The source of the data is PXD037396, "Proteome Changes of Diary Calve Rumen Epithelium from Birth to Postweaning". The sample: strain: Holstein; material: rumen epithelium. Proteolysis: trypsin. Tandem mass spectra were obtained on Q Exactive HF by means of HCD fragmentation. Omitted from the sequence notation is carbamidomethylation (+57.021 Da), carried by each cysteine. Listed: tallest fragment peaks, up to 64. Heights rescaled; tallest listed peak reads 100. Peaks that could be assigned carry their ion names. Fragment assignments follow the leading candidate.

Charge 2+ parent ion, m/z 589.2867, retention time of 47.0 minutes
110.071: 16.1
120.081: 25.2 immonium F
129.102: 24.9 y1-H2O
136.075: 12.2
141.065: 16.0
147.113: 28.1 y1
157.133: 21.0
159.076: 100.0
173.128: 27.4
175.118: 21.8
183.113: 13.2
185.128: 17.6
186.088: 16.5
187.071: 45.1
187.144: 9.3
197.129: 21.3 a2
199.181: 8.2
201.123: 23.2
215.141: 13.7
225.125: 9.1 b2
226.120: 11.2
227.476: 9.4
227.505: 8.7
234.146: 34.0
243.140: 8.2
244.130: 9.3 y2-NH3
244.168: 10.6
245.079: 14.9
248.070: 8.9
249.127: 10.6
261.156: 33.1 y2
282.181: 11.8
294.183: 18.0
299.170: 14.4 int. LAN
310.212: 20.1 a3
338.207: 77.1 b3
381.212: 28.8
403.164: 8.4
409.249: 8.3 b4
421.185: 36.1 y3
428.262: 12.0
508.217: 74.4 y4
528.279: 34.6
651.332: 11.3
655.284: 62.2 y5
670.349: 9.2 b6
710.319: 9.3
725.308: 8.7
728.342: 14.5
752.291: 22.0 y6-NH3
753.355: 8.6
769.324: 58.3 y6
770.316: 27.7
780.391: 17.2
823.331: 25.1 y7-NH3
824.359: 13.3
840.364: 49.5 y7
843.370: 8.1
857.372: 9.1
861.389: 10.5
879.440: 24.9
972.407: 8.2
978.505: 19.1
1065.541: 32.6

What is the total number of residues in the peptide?
Its length is 10 residues.

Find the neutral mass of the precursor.
It comes to 1176.559 Da, via (m/z − 1.00728) × 2.

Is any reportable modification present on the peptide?
Yes. Modification(s): cyclisation to pyroglutamate on the N-terminus.

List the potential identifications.
(pyro)-QLLANFSCNK (near certain)

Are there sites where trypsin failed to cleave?
No missed sites.

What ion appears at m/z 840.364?
m/z 840.364 is y7: the last 7 residues (ANFSCNK), charge 1+.